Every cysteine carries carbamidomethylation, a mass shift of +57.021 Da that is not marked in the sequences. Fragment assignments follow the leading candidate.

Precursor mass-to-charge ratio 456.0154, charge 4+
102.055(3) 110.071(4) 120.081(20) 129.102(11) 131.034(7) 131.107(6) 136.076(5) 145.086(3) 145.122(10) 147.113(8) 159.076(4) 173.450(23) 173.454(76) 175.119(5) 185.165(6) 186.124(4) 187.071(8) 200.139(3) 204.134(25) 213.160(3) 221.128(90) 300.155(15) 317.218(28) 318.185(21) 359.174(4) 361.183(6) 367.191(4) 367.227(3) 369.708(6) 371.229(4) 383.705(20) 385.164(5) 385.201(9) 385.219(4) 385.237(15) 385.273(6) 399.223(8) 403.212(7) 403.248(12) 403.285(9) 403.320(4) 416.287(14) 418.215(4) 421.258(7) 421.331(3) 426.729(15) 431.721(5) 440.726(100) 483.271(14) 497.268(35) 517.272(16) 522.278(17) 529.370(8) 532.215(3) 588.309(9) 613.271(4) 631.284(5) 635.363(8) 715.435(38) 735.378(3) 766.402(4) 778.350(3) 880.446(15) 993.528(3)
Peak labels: y1 at 147.113, y2 at 204.134, y3 at 317.218, y4 at 416.287, y5 at 529.370, y7 at 715.435, b3 at 385.219, b4 at 522.278, b5 at 635.363, b5²⁺ at 318.185, b6 at 766.402, b6²⁺ at 383.705, b7 at 880.446, b7²⁺ at 440.726, b8 at 993.528, b8²⁺ at 497.268, y1-H2O at 129.102, y2-H2O at 186.124, b7-H2O²⁺ at 431.721, internal-GE-CO at 159.076, internal-LV-CO at 185.165, internal-GE at 187.071, internal-LV at 213.160, internal-IGE at 300.155, internal-LMN at 359.174, internal-GELV at 399.223, immonium E at 102.055, immonium H at 110.071
Ranking:
* RLDHLMNLIGELVLGK: secure, 99%
Chemical formula: C81H141N23O22S
Precursor error: -0.9 ppm
Share of listed intensity explained: 50%
Bond coverage: 12 of 15
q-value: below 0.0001
Order not shown by the fragments: R1-D3, G10-E11

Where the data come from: Organisms in this study: Sulfurospirillum multivorans and Sulfurospirillum cavolei NBRC 109482. Enzyme used for proteolysis: trypsin. Note that the data were acquired on Orbitrap Fusion with HCD fragmentation.